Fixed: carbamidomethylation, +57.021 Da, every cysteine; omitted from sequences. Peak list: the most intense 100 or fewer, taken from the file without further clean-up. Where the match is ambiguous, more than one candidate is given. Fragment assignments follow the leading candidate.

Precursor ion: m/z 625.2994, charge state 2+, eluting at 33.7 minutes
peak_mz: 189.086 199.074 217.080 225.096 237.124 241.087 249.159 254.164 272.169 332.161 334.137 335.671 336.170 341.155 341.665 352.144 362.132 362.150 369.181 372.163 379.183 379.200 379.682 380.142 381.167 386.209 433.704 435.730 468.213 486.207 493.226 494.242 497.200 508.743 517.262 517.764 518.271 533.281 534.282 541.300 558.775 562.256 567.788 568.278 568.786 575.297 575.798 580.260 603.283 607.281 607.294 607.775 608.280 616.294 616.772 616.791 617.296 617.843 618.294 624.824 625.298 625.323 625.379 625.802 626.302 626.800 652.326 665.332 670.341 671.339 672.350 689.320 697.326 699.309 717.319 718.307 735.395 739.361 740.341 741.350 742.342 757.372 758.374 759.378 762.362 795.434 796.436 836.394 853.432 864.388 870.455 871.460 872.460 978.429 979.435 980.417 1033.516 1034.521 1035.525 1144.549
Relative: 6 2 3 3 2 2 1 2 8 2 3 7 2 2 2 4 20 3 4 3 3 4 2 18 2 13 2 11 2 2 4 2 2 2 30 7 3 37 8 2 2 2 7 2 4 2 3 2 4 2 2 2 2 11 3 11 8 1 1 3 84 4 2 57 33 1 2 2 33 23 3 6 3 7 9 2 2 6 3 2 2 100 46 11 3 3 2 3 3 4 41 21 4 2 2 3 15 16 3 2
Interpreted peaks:
272.169  y2
386.209  y3
533.281  y4
670.341  y5
335.671  y5^2
757.372  y6
379.183  y6^2
870.455  y7
435.730  y7^2
1033.516  y8
517.262  y8^2
567.788  y9^2
217.080  b2
380.142  b3
493.226  b4
580.260  b5
717.319  b6
864.388  b7
978.429  b8
369.181  y3-NH3
739.361  y6-H2O
740.341  y6-NH3
853.432  y7-NH3
508.743  y8-NH3^2
558.775  y9-H2O^2
199.074  b2-H2O
362.132  b3-H2O
562.256  b5-H2O
699.309  b6-H2O
189.086  a2
352.144  a3
689.320  a6
836.394  a7
616.294  parent-H2O^2
625.298  parent^2
225.096  int. SH
372.163  int. SHF
486.207  int. SHFN
336.170  y5^2 isotope
379.682  y6^2 isotope
517.764  y8^2 isotope
534.282  y4 isotope
616.791  parent-H2O^2 isotope
617.296  parent-H2O^2 2nd isotope
625.802  parent^2 isotope
626.302  parent^2 2nd isotope
626.800  parent^2 3rd isotope
671.339  y5 isotope
741.350  y6-NH3 isotope
758.374  y6 isotope
759.378  y6 2nd isotope
871.460  y7 isotope
872.460  y7 2nd isotope
979.435  b8 isotope
1034.521  y8 isotope
1035.525  y8 2nd isotope
Putative peptide: DTYLSHFNPR, very strong, 99%
Modified residues: none; Formula: C56H80N16O17; Monoisotopic mass: 1248.5887 Da; Cleavages seen: 8 of 9; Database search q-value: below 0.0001; Source protein: Nicotinamide N-methyltransferase (NNMT, P40261); Position in protein: 9-18; Organism: Homo sapiens; Neutral mass: 1248.584 Da

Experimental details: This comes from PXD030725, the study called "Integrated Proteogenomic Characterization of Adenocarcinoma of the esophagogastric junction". Organism(s): Homo sapiens. Sample conditions: material: esophagogastric junction tissue. The digestion used trypsin. Mass spectrometer: autoflex.